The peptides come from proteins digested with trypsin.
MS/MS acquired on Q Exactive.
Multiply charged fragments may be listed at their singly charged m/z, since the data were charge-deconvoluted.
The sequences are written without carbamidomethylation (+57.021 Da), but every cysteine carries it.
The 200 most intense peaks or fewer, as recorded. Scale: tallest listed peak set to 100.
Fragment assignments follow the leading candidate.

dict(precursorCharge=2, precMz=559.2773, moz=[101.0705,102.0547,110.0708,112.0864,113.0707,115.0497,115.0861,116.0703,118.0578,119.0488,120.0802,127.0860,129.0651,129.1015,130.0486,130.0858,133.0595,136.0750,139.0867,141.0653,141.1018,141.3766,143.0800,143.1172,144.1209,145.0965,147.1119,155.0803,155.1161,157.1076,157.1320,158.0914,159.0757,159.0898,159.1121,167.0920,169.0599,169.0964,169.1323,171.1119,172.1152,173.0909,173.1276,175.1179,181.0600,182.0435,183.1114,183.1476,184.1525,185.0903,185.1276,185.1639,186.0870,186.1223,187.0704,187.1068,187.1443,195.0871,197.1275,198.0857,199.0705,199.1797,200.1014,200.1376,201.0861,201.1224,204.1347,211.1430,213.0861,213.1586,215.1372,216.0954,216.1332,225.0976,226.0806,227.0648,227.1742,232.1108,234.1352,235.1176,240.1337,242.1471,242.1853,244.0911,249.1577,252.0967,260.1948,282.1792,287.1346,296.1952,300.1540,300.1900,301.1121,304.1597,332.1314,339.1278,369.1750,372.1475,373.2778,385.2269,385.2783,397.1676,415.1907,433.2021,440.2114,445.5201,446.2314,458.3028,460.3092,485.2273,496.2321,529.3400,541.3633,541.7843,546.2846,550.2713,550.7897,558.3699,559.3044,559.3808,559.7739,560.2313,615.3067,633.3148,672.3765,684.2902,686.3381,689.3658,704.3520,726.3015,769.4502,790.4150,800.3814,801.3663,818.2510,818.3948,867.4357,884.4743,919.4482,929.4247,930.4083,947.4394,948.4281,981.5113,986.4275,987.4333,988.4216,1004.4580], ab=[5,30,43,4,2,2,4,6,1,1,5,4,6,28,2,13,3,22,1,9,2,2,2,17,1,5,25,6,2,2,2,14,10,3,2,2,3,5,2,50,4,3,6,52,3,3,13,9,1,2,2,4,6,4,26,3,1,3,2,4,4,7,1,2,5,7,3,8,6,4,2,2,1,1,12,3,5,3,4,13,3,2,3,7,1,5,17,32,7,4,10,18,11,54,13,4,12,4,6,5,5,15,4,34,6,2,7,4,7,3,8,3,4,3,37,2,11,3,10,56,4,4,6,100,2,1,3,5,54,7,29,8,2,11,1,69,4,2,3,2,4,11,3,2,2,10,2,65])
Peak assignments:
  175.1179 y_1 +R
  304.1597 y_2 +E
  433.2021 y_3 +E
  546.2846 y_4 +L
  633.3148 y_5 +S
  704.3520 y_6 +A
  818.3948 y_7 +N
  947.4394 y_8 +E
  1004.4580 y_9 +G
  171.1119 b_2 +LG
  300.1540 b_3 +E
  485.2273 b_5 +NA
  157.1076 y_1-H2O
  158.0914 y_1-NH3
  287.1346 y_2-NH3
  415.1907 y_3-H2O
  615.3067 y_5-H2O
  686.3381 y_6-H2O
  800.3814 y_7-H2O
  801.3663 y_7-NH3
  929.4247 y_8-H2O
  930.4083 y_8-NH3
  987.4333 y_9-NH3
  397.1676 b_4-NH3
  143.1172 a_2
  550.2713 precursor-H2O++
  141.0653 internal-AS-H2O
  159.0757 internal-AS
  169.0599 internal-GE-H2O
  173.1276 internal-SL-CO
  183.1114 internal-SL-H2O
  186.0870 internal-NA
  187.0704 internal-GE
  201.1224 internal-SL
  216.0954 internal-EN-CO
  226.0806 internal-EN-H2O
  244.0911 internal-EN
  301.1121 internal-GEN
  372.1475 internal-GENA
  102.0547 immonium E
  112.0864 immonium R-NH3
  144.1209 a_2 isotope
  172.1152 b_2 isotope
Putative peptide: LGENASLEER
Probability correct: 99%
Modifications: none
Elemental formula: C45H76N14O19
Precursor error: -1.0 ppm
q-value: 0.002
Residues the ladder does not order: none